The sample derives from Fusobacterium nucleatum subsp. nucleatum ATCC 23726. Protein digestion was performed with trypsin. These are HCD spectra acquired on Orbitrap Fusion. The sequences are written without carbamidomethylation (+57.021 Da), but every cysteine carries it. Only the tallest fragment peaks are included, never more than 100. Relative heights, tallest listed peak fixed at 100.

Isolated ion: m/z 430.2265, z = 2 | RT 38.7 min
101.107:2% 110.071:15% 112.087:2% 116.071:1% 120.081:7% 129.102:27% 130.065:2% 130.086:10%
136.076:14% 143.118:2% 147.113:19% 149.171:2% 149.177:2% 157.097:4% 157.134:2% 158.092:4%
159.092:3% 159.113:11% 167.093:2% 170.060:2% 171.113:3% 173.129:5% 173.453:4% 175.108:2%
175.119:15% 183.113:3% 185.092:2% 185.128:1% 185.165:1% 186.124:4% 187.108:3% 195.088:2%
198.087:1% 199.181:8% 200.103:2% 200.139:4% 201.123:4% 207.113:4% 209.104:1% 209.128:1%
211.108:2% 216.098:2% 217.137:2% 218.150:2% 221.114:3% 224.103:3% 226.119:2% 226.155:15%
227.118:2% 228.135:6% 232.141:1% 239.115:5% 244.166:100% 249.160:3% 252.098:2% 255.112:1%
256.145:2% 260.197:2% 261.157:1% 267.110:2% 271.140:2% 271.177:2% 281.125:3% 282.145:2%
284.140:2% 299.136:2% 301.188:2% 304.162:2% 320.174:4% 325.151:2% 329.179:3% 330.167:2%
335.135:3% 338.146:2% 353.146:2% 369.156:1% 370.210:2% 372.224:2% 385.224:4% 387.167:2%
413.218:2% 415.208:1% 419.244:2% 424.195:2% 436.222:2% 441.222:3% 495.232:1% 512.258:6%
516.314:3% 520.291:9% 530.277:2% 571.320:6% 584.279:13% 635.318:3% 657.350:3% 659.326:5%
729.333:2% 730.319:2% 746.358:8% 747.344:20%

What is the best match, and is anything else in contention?
ISFAHER (prob. 0.99)

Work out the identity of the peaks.
* 175.119 = y(1)+ +R
* 304.162 = y(2)+ +E
* 441.222 = y(3)+ +H
* 512.258 = y(4)+ +A
* 659.326 = y(5)+ +F
* 330.167 = y(5)++
* 746.358 = y(6)+ +S
* 201.123 = b(2)+ +IS
* 158.092 = y(1)-NH3+
* 424.195 = y(3)-NH3+
* 495.232 = y(4)-NH3+
* 729.333 = y(6)-NH3+
* 183.113 = b(2)-H2O+
* 173.129 = a(2)+
* 110.071 = immonium H
* 112.087 = immonium R-NH3
* 120.081 = immonium F